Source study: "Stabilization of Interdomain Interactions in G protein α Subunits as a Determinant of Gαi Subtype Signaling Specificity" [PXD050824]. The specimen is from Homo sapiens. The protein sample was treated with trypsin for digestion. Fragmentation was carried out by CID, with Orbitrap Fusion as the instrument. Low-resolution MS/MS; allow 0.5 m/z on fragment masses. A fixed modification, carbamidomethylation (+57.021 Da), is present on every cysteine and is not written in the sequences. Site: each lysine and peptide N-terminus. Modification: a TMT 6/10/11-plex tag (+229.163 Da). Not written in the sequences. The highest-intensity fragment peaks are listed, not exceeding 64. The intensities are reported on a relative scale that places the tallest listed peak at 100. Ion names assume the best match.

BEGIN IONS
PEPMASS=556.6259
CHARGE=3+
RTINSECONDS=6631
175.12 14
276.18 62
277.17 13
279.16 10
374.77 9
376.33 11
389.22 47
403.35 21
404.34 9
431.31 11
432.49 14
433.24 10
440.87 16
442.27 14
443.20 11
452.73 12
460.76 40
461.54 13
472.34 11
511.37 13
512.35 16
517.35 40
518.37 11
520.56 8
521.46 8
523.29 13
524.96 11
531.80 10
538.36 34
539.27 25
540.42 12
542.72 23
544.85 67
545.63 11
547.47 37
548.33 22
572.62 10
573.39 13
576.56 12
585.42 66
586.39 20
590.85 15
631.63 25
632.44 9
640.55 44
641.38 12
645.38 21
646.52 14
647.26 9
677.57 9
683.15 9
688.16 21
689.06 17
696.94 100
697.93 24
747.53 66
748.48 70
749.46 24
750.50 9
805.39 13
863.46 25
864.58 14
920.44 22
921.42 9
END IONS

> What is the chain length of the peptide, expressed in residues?
A total of 11 residues.

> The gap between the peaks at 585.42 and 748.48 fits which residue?
The peaks are 163.06 apart, matching tyrosine (Y) with residue mass 163.06.

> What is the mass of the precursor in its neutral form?
The expression (m/z − 1.00728) × 3 evaluates to 1666.856 Da.

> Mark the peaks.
{"y(1)": 175.12, "y(2)": 276.18, "y(3)": 389.22, "y(6)^2": 403.35, "b(5)^2": 432.49, "y(7)^2": 460.76, "b(2)": 472.34, "b(6)^2": 512.35, "y(4)": 517.35, "y(4)+i": 518.37, "y(8)^2": 542.72, "b(7)^2": 576.56, "b(3)": 585.42, "b(3)+i": 586.39, "b(8)^2": 640.55, "y(5)": 645.38, "b(9)^2": 696.94, "b(10)^2": 747.53, "b(4)": 748.48, "b(4)+i": 749.46, "y(6)": 805.39, "b(5)": 863.46, "b(5)+i": 864.58, "y(7)": 920.44, "y(7)+i": 921.42}

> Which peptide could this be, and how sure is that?
IELYDCQQITR
Confidence: firm

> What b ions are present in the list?
b2, b3, b4, b5, b6, b7, b8, b9 and b10.